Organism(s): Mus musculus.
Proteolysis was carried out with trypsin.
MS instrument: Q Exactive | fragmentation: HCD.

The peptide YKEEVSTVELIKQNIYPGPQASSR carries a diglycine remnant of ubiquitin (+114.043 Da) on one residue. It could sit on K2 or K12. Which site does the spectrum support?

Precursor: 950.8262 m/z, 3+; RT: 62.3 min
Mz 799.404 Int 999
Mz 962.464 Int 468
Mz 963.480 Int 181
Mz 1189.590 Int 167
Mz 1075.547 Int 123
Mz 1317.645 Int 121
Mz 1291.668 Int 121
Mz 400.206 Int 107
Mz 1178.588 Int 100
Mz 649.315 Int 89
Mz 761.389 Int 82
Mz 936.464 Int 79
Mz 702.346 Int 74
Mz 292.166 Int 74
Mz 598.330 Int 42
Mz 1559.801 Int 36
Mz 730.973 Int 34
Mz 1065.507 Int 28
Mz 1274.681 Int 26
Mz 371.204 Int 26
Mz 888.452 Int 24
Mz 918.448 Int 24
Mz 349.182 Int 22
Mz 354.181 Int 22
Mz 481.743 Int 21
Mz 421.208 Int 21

It is on K12, making the peptide YKEEVSTVELIK(gg)QNIYPGPQASSR. Agreement with b5+ at 649.315, b10+ at 1178.588 and b11+ at 1291.668 is found for K12 but not for K2.

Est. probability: 99%
Peak annotations: 292.166 -> b2+; 349.182 -> y3+; 371.204 -> internal K(gg)Q; 400.206 -> y8++; 421.208 -> b3+; 481.743 -> y9++; 598.330 -> internal IK(gg)QN; 649.315 -> b5+; 702.346 -> y7+; 799.404 -> y8+; 888.452 -> b14++; 918.448 -> b8-H2O+; 936.464 -> b8+; 962.464 -> y9+; 1065.507 -> b9+; 1075.547 -> y10+; 1178.588 -> b10+; 1189.590 -> y11+; 1291.668 -> b11+; 1317.645 -> y12+; 1559.801 -> y13+